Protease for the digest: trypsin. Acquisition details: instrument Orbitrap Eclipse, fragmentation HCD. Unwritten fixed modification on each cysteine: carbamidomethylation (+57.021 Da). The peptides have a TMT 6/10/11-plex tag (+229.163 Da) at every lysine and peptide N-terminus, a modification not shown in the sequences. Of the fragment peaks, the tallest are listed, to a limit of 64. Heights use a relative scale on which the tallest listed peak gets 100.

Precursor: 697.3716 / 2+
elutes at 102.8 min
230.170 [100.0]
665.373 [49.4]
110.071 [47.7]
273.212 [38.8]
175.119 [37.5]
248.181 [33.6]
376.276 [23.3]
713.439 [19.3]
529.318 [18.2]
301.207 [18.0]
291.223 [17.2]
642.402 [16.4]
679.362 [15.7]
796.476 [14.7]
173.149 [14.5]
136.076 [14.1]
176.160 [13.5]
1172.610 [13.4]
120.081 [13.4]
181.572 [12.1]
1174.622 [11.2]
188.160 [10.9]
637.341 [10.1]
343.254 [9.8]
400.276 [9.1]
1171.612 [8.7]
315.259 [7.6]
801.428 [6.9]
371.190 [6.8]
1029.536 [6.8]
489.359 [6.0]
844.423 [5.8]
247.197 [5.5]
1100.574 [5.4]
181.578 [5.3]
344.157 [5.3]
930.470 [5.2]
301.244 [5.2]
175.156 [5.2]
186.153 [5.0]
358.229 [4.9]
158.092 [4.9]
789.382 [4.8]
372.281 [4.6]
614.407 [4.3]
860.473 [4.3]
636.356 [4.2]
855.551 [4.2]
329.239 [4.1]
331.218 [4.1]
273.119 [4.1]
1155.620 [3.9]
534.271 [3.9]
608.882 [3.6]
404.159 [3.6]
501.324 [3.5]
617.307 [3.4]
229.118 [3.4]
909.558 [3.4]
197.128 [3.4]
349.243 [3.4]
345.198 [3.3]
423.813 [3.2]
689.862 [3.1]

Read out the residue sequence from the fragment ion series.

Precursor at m/z 697.3716 and 2+, hence neutral mass 1392.729 Da.

The b ladder begins at 1.007 (a proton) and is read from the N-terminus:
b1 301.207: +300.200 = A with the terminal +229.16
b2 400.276: +99.069 = V
b3 529.318: +129.042 = E
b4 642.402: +113.084 = L/I
b5 713.439: +71.037 = A
b6 860.473: +147.034 = M(+15.99)
Delta mass, final b ion to full peptide (MH+ minus water): 515.25 = an unread stretch

Putting the steps together: AVELAM[Oxidation][515.25]. This is not a full sequence. L is written for L/I.

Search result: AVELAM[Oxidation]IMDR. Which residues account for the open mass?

515.25 = IMDR (calculated 515.253)
Total: 1392.731 Da calculated, 1392.729 Da from the precursor.

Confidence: 0.99
Annotation: whole tag = 230.170, p-CH4SO++ = 665.373, a1 = 273.212, y1 = 175.119, b5 = 713.439, b3 = 529.318, b1 = 301.207, b4 = 642.402, b6-CH4SO = 796.476, b2 = 400.276, y7-CH4SO = 801.428, y9-CH4SO = 1029.536, y8-CH4SO = 930.470, y1-NH3 = 158.092, a2 = 372.281, a4 = 614.407, b6 = 860.473, y2-NH3 = 273.119, b9-CH4SO = 1155.620, y4 = 534.271, y3-NH3 = 404.159, a3 = 501.324, y5-CH4SO = 617.307, b7-CH4SO = 909.558